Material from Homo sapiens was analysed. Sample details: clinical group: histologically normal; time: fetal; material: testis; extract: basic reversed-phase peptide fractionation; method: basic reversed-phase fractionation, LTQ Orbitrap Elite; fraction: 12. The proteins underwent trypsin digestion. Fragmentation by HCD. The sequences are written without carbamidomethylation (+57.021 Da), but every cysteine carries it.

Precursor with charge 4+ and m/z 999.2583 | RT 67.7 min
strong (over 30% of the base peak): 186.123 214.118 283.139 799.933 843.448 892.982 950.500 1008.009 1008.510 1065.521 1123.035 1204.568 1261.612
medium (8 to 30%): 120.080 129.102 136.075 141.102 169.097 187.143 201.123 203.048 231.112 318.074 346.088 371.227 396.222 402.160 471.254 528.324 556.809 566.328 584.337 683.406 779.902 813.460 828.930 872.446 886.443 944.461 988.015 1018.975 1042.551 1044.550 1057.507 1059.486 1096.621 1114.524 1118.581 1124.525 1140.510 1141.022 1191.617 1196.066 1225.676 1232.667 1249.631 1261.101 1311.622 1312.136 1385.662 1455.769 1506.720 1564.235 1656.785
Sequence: NVSIGIVGKDLEFTIYDDDDVSPFLEGLEERPQRK (confidence 99%)
Matched intensity: 67%; Protein: Proteasome subunit alpha type-1 (PSMA1, P25786); Position in protein: 209-243; Taxon: Homo sapiens; Neutral mass: 3993.004 Da
Fragment ions: 120.080 -> F immonium, 129.102 -> y1-H2O, 136.075 -> Y immonium, 186.123 -> a2, 201.123 -> internal SI, 214.118 -> b2, 283.139 -> b3-H2O, 346.088 -> internal DDD, 371.227 -> internal SIGI, 396.222 -> b4-H2O, 471.254 -> b5, 528.324 -> y4, 556.809 -> y9 2+, 566.328 -> b6-H2O, 584.337 -> b6, 683.406 -> b7, 799.933 -> y13 2+, 813.460 -> y6, 843.448 -> y14 2+, 892.982 -> y15 2+, 950.500 -> y16 2+, 1008.009 -> y17 2+, 1008.510 -> y17 2+ M+1, 1065.521 -> y18 2+, 1096.621 -> b11, 1114.524 -> y19-NH3 2+, 1123.035 -> y19 2+, 1204.568 -> y20 2+, 1225.676 -> b12, 1261.101 -> y21 2+, 1311.622 -> y22 2+, 1455.769 -> b14-H2O